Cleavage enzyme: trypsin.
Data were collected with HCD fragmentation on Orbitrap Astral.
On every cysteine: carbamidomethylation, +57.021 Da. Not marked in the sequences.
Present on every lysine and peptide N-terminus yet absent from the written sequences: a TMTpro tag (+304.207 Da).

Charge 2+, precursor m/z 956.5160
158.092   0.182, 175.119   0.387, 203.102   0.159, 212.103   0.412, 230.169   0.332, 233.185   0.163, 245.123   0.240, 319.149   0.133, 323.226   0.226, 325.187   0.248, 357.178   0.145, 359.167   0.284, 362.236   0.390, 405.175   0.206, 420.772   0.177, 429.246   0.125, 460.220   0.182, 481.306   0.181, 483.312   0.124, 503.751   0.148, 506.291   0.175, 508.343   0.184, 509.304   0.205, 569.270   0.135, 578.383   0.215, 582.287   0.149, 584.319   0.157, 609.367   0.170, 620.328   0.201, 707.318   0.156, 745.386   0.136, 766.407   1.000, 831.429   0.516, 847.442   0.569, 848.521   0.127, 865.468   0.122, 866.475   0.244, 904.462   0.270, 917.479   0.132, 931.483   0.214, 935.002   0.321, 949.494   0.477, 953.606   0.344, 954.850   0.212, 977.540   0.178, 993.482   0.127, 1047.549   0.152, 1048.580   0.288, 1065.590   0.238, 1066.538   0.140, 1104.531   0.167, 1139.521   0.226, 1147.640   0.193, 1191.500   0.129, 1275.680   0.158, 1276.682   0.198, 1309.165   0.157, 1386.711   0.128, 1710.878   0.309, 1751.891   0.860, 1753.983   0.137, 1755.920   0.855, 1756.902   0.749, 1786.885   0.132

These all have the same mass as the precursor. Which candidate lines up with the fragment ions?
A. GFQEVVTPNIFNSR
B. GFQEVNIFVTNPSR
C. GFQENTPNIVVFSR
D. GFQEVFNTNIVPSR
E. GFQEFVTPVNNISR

Answer: A

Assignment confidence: 0.99
Peak identities: 766.407 -> b4, 847.442 -> y7, 362.236 -> b1, 175.119 -> y1, 359.167 -> y3-NH3, 325.187 -> internal PNI, 245.123 -> y2-NH3, 1065.590 -> b7, 405.175 -> internal FQE, 509.304 -> b2, 620.328 -> b3-NH3, 1276.682 -> b9, 158.092 -> y1-NH3, 481.306 -> a2, 609.367 -> a3, 1275.680 -> y11, 1047.549 -> y9, 357.178 -> internal QEV, 1386.711 -> y12-NH3, 865.468 -> b5